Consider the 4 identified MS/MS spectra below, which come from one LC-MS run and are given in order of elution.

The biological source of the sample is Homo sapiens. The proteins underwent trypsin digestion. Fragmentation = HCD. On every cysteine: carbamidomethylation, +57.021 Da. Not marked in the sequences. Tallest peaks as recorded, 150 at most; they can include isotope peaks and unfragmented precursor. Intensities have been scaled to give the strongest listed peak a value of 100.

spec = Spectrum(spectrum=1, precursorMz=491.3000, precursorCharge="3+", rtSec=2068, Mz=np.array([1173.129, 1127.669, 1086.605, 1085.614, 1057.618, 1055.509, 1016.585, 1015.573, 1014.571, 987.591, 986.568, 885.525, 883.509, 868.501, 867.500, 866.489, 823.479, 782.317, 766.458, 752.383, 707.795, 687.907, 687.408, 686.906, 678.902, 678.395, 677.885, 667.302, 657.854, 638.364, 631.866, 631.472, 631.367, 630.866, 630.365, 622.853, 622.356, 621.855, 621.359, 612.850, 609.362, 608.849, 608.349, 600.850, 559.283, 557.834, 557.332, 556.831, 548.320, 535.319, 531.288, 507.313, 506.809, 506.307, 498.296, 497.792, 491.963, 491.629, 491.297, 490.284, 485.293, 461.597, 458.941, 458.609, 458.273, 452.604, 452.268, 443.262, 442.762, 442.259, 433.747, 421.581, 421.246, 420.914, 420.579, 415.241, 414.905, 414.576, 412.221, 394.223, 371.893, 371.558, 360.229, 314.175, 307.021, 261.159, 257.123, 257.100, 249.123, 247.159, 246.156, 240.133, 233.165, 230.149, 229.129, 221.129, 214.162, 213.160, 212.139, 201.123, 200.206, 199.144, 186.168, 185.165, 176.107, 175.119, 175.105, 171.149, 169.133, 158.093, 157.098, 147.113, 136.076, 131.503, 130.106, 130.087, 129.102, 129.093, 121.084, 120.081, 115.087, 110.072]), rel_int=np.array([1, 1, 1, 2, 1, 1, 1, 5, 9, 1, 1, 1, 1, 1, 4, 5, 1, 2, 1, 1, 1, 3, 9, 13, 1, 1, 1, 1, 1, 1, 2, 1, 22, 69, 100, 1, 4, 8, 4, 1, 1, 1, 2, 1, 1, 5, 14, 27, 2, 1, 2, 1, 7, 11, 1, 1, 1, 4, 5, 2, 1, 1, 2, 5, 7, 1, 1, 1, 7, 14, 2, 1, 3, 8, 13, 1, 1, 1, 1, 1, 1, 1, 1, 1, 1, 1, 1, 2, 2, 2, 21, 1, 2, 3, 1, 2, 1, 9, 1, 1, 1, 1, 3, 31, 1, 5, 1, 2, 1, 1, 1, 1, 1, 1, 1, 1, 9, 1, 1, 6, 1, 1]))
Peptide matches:
* VIFTKPVRGVEAR, fairly high
Fragment ions: 175.119 y1 +R | 246.156 y2 +A | 531.288 y5 +GVE | 883.509 y8 +PVR | 442.259 y8++ | 506.307 y9++ +K | 556.831 y10++ +T | 371.558 y10+++ | 630.365 y11++ +F | 420.579 y11+++ | 686.906 y12++ +I | 458.273 y12+++ | 213.160 b2 +VI | 360.229 b3 +F | 158.093 y1-NH3 | 229.129 y2-NH3 | 866.489 y8-NH3 | 433.747 y8-NH3++ | 497.792 y9-NH3++ | 548.320 y10-NH3++ | 621.359 y11-H2O++ | 621.855 y11-NH3++ | 678.395 y12-NH3++ | 185.165 a2 | 485.293 parent-H2O+++ | 491.297 parent+++ | 129.102 internal-GV-CO | 157.098 internal-GV | 212.139 internal-TK-H2O | 221.129 internal-FT-CO | 230.149 internal-TK | 233.165 internal-IF-CO | 249.123 internal-FT | 261.159 internal-IF | 638.364 internal-PVRGVE | 120.081 Imm-F | 121.084 Imm-F isotope | 130.106 internal-GV-CO isotope | 186.168 a2 isotope | 214.162 b2 isotope | 247.159 y2 isotope | 371.893 y10+++ isotope | 420.914 y11+++ isotope | 421.246 y11+++ 2nd isotope | 421.581 y11+++ 3rd isotope | 442.762 y8++ isotope | 443.262 y8++ 2nd isotope | 458.609 y12+++ isotope | 458.941 y12+++ 2nd isotope | 491.629 parent+++ isotope | 491.963 parent+++ 2nd isotope | 498.296 y9-NH3++ isotope | 506.809 y9++ isotope | 507.313 y9++ 2nd isotope | 557.332 y10++ isotope | 557.834 y10++ 2nd isotope | 622.356 y11-NH3++ isotope | 622.853 y11-NH3++ 2nd isotope | 630.866 y11++ isotope | 631.367 y11++ 2nd isotope | 631.866 y11++ 3rd isotope | 678.902 y12-NH3++ isotope | 687.408 y12++ isotope | 687.907 y12++ 2nd isotope | 867.500 y8-NH3 isotope | 868.501 y8-NH3 2nd isotope

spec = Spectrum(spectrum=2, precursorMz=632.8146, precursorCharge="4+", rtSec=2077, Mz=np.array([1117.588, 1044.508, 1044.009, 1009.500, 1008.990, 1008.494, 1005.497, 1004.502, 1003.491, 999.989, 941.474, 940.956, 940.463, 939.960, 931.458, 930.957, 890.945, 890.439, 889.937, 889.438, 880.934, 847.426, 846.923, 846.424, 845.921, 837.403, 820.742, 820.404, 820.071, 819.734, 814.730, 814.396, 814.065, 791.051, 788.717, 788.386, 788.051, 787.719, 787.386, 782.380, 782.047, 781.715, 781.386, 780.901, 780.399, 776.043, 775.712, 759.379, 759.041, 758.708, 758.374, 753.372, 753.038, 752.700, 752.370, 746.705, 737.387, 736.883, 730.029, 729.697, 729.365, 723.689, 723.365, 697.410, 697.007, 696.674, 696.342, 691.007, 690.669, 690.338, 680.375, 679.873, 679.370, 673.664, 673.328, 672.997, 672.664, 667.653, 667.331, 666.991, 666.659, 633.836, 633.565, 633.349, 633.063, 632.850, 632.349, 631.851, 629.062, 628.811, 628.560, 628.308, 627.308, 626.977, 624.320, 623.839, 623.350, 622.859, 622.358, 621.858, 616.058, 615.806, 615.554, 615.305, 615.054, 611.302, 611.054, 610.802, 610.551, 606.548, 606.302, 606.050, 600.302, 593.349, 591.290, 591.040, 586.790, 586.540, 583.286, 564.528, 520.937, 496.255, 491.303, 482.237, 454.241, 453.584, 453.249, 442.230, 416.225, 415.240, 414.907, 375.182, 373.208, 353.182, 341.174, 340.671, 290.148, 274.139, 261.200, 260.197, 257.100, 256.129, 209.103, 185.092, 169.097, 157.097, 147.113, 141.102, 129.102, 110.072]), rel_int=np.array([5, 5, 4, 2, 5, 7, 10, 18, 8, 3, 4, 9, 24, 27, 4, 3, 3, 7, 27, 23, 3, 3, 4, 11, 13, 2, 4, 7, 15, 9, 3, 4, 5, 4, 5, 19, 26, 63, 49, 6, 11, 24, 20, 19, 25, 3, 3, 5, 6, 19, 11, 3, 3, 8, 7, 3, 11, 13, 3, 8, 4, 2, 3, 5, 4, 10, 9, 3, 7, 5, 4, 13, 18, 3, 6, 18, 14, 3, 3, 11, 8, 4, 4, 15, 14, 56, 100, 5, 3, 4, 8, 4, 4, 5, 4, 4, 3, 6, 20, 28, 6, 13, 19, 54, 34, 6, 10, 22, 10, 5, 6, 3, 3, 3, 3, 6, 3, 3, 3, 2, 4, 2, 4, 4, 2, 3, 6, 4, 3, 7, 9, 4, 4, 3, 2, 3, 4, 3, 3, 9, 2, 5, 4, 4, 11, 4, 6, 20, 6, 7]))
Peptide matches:
* APSSVAHTSMSDN[+0.9840]GGFKRPLAPSGR, high
Fragment ions: 416.225 y4 | 491.303 y9++ | 593.349 y11++ +GF | 621.858 y12++ +G | 414.907 y12+++ | 679.370 y13++ +N[+0.9840] | 453.249 y13+++ | 736.883 y14++ +D | 780.399 y15++ +S | 845.921 y16++ +M | 889.438 y17++ +S | 939.960 y18++ +T | 626.977 y18+++ | 1008.494 y19++ +H | 672.664 y19+++ | 1044.009 y20++ +A | 696.342 y20+++ | 729.365 y21+++ +V | 758.374 y22+++ +S | 787.386 y23+++ +S | 819.734 y24+++ +P | 615.054 y24++++ | 169.097 b2 +AP | 256.129 b3 +S | 442.230 b5 +SV | 837.403 y16-NH3++ | 930.957 y18-H2O++ | 141.102 a2 | 628.560 parent-NH3++++ | 157.097 internal-PS-CO | 185.092 internal-PS | 209.103 internal-AH | 274.139 internal-SSV | 110.072 Imm-H | 415.240 y12+++ isotope | 453.584 y13+++ isotope | 615.305 y24++++ isotope | 615.554 y24++++ 2nd isotope | 615.806 y24++++ 3rd isotope | 622.358 y12++ isotope | 622.859 y12++ 2nd isotope | 627.308 y18+++ isotope | 628.811 parent-NH3++++ isotope | 629.062 parent-NH3++++ 2nd isotope | 672.997 y19+++ isotope | 673.328 y19+++ 2nd isotope | 673.664 y19+++ 3rd isotope | 679.873 y13++ isotope | 680.375 y13++ 2nd isotope | 696.674 y20+++ isotope | 697.007 y20+++ 2nd isotope | 729.697 y21+++ isotope | 730.029 y21+++ 2nd isotope | 737.387 y14++ isotope | 758.708 y22+++ isotope | 759.041 y22+++ 2nd isotope | 759.379 y22+++ 3rd isotope | 780.901 y15++ isotope | 787.719 y23+++ isotope | 788.051 y23+++ 2nd isotope | 788.386 y23+++ 3rd isotope | 820.071 y24+++ isotope | 820.404 y24+++ 2nd isotope | 820.742 y24+++ 3rd isotope | 846.424 y16++ isotope | 846.923 y16++ 2nd isotope | 847.426 y16++ 3rd isotope | 889.937 y17++ isotope | 890.439 y17++ 2nd isotope | 890.945 y17++ 3rd isotope | 931.458 y18-H2O++ isotope | 940.463 y18++ isotope | 940.956 y18++ 2nd isotope | 1008.990 y19++ isotope | 1009.500 y19++ 2nd isotope | 1044.508 y20++ isotope

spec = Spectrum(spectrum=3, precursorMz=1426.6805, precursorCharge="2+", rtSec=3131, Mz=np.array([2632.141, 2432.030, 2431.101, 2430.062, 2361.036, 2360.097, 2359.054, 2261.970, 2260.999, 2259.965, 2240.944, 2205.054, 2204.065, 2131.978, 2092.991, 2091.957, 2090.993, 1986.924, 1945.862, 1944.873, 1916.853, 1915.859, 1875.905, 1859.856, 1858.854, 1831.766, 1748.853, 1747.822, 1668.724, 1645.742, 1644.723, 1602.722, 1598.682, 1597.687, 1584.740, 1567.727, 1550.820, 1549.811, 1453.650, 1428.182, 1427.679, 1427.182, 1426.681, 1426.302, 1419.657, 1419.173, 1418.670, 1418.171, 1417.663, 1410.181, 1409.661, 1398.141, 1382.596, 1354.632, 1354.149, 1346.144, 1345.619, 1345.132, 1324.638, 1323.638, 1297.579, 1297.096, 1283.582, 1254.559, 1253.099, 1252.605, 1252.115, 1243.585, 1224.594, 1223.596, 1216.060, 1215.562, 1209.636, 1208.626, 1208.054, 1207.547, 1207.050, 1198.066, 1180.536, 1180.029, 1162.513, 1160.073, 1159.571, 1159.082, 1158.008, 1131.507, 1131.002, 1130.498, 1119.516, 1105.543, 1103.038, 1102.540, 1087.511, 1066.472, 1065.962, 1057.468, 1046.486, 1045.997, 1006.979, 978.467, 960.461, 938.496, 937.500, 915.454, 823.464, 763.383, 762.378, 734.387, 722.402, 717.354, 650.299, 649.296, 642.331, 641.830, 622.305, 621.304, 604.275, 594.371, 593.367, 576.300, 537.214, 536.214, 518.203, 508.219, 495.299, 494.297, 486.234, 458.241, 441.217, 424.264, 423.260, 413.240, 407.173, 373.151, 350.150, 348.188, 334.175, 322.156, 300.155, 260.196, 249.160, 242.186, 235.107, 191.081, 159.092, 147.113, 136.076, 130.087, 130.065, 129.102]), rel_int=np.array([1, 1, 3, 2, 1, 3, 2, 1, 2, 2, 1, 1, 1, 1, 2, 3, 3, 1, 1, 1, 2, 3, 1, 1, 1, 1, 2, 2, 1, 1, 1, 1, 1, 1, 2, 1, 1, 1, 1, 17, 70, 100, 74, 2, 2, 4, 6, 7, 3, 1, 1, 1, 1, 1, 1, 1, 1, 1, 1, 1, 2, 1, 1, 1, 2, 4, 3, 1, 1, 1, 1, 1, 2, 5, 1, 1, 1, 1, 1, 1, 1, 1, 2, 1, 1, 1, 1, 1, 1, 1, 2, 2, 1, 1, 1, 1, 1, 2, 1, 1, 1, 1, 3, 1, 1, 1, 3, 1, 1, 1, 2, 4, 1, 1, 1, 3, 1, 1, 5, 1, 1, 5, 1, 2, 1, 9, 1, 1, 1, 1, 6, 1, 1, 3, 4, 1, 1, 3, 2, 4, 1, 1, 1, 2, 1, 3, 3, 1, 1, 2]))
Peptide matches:
* YWGEIISQQYNFDRDNTEVAYLK, high
Fragment ions: 147.113 y1 +K | 260.196 y2 +L | 423.260 y3 +Y | 494.297 y4 +A | 593.367 y5 +V | 722.402 y6 +E | 823.464 y7 +T | 937.500 y8 +N | 1208.626 y10 +RD | 1323.638 y11 +D | 1584.740 y13 +NF | 1747.822 y14 +Y | 1875.905 y15 +Q | 2090.993 y17 +SQ | 1045.997 y17++ | 2204.065 y18 +I | 1102.540 y18++ | 1159.082 y19++ +I | 1223.596 y20++ +E | 1252.115 y21++ +G | 1345.132 y22++ +W | 350.150 b2 +YW | 407.173 b3 +G | 536.214 b4 +E | 649.296 b5 +I | 762.378 b6 +I | 1105.543 b9 +SQQ | 1644.723 b13 | 1915.859 b15 +RD | 1065.962 b17++ +NT | 2259.965 b18 +E | 1130.498 b18++ | 2359.054 b19 +V | 1180.029 b19++ | 2430.062 b20 +A | 1215.562 b20++ | 1297.096 b21++ +Y | 129.102 y1-H2O | 130.087 y1-NH3 | 242.186 y2-H2O | 1567.727 y13-NH3 | 1858.854 y15-NH3 | 1986.924 y16-NH3 | 1243.585 y21-NH3++ | 518.203 b4-H2O | 960.461 b8-NH3 | 1087.511 b9-H2O | 1057.468 b17-NH3++ | 1207.050 b20-NH3++ | 322.156 a2 | 508.219 a4 | 621.304 a5 | 734.387 a6 | 1417.663 parent-H2O++ | 1418.171 parent-NH3++ | 1426.681 parent++ | 235.107 internal-AY | 300.155 internal-GEI | 334.175 internal-VAY | 373.151 internal-WGE | 413.240 internal-GEII | 486.234 internal-WGEI | 136.076 Imm-Y | 159.092 Imm-W | 424.264 y3 isotope | 495.299 y4 isotope | 537.214 b4 isotope | 594.371 y5 isotope | 622.305 a5 isotope | 650.299 b5 isotope | 763.383 b6 isotope | 938.496 y8 isotope | 1066.472 b17++ isotope | 1103.038 y18++ isotope | 1131.002 b18++ isotope | 1131.507 b18++ 2nd isotope | 1180.536 b19++ isotope | 1207.547 b20-NH3++ isotope | 1208.054 b20-NH3++ 2nd isotope | 1209.636 y10 isotope | 1216.060 b20++ isotope | 1324.638 y11 isotope | 1418.670 parent-NH3++ isotope | 1419.173 parent-NH3++ 2nd isotope | 1427.182 parent++ isotope | 1427.679 parent++ 2nd isotope | 1428.182 parent++ 3rd isotope | 1859.856 y15-NH3 isotope | 1916.853 b15 isotope | 2205.054 y18 isotope

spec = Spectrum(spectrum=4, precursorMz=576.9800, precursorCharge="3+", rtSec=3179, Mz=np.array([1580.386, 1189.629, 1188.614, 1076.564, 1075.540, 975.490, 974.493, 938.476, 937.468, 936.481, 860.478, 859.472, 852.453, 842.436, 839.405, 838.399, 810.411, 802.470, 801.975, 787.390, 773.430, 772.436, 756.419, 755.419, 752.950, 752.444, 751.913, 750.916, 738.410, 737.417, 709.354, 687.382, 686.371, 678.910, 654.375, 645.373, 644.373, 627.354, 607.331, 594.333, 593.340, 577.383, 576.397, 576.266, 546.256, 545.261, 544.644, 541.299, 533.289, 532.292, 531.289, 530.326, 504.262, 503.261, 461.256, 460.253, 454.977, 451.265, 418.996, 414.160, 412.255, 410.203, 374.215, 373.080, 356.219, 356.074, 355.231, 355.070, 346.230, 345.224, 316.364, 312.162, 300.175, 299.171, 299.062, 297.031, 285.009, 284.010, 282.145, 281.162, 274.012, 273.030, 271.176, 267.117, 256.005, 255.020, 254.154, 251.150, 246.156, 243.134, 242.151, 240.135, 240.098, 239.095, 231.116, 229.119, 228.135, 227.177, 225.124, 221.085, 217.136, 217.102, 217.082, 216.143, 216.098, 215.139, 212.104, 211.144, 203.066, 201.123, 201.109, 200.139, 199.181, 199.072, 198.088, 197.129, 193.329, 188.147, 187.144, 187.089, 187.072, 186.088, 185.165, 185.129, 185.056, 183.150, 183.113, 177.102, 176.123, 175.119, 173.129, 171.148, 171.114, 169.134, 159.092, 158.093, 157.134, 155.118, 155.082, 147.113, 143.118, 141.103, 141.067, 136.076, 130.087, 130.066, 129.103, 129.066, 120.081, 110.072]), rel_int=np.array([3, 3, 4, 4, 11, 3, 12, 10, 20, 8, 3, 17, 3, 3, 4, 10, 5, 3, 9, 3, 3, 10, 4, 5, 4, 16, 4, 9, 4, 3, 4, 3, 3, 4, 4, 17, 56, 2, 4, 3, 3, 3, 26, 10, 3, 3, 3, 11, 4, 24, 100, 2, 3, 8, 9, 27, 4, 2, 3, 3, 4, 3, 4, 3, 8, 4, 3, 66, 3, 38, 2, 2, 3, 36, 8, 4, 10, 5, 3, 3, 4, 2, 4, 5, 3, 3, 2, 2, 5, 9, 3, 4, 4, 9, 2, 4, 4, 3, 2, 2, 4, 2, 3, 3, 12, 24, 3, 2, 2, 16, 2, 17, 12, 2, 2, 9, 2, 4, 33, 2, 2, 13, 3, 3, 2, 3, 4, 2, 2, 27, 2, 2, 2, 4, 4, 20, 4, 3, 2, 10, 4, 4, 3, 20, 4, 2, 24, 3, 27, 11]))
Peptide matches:
* NALLQ[+0.9840]LTDSQIADVAR, fairly high
Fragment ions: 175.119 y1 +R | 246.156 y2 +A | 345.224 y3 +V | 460.253 y4 +D | 531.289 y5 +A | 644.373 y6 +I | 772.436 y7 +Q | 859.472 y8 +S | 974.493 y9 +D | 1075.540 y10 +T | 1188.614 y11 +L | 186.088 b2 +NA | 299.171 b3 +L | 412.255 b4 +L | 541.299 b5 +Q[+0.9840] | 627.354 y6-NH3 | 842.436 y8-NH3 | 281.162 b3-H2O | 282.145 b3-NH3 | 737.417 b7-H2O | 738.410 b7-NH3 | 852.453 b8-H2O | 158.093 a2 | 271.176 a3 | 143.118 internal-VA-CO | 157.134 internal-AL-CO | 171.114 internal-VA | 185.056 internal-DS-H2O | 185.129 internal-AL | 187.072 internal-AD | 187.144 internal-LT-CO | 197.129 internal-LT-H2O | 198.088 internal-SQ-H2O | 199.072 internal-TD-H2O | 199.181 internal-LL-CO | 203.066 internal-DS | 215.139 internal-LT | 216.098 internal-SQ | 217.082 internal-TD | 227.177 internal-LL | 242.151 internal-QI | 243.134 internal-LQ[+0.9840] | 356.219 internal-LLQ[+0.9840] | 176.123 y1 isotope | 188.147 internal-LT-CO isotope | 216.143 internal-LT isotope | 217.102 internal-SQ isotope | 300.175 b3 isotope | 346.230 y3 isotope | 461.256 y4 isotope | 532.292 y5 isotope | 645.373 y6 isotope | 860.478 y8 isotope | 975.490 y9 isotope